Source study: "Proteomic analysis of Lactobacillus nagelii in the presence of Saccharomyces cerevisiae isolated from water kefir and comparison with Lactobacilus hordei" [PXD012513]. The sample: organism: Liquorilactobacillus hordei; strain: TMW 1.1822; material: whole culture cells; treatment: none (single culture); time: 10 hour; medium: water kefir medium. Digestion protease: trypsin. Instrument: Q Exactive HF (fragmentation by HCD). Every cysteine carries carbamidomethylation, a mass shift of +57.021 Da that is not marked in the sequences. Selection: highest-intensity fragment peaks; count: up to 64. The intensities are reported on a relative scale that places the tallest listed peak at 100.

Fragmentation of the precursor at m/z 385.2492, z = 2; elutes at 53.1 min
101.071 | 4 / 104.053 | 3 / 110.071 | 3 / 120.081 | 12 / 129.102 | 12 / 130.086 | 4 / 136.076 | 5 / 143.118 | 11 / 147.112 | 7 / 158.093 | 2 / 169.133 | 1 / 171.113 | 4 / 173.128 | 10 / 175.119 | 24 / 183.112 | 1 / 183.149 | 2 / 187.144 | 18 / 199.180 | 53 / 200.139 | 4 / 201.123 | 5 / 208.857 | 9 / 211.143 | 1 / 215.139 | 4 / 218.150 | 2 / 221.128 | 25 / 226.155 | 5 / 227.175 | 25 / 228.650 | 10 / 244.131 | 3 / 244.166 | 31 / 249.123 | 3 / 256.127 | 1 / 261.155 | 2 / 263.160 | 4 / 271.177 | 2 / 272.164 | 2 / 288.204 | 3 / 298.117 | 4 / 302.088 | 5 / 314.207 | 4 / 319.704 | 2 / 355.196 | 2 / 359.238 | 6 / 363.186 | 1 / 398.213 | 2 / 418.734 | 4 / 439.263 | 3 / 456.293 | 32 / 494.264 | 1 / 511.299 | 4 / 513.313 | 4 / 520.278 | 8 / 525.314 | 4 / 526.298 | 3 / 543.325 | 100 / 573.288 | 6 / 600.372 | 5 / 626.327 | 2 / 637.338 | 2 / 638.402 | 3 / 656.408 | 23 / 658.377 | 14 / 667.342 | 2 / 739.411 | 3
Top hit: ILSPALR (confidence 0.99)
Formula: C35H64N10O9
Theoretical neutral mass: 768.4858 Da
Precursor mass error: -2.5 ppm
Intensity explained: 57%
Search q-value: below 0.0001
Stretches of unproven order: none
Peak assignments:
* 543.325 = y5
* 199.180 = a2
* 456.293 = y4
* 227.175 = b2
* 175.119 = y1
* 656.408 = y6
* 173.128 = internal LS-28
* 228.650 = y4^2
* 359.238 = y3
* 201.123 = internal LS
* 263.160 = y5-18^2
* 525.314 = y5-18
* 314.207 = b3
* 288.204 = y2
* 638.402 = y6-18
* 526.298 = y5-17
* 439.263 = y4-17
* 272.164 = y5^2
* 319.704 = y6-18^2
* 158.093 = y1-17
* 271.177 = y2-17
* 256.127 = internal SPA
* 183.112 = internal LS-18
Probably co-isolated: TLTPLDIHNK, charge 3, m/z 384.55; its peaks: y1 147.112, b2 215.139, y2 261.155, y3 398.213, y4 511.299, y5 626.327, y6 739.411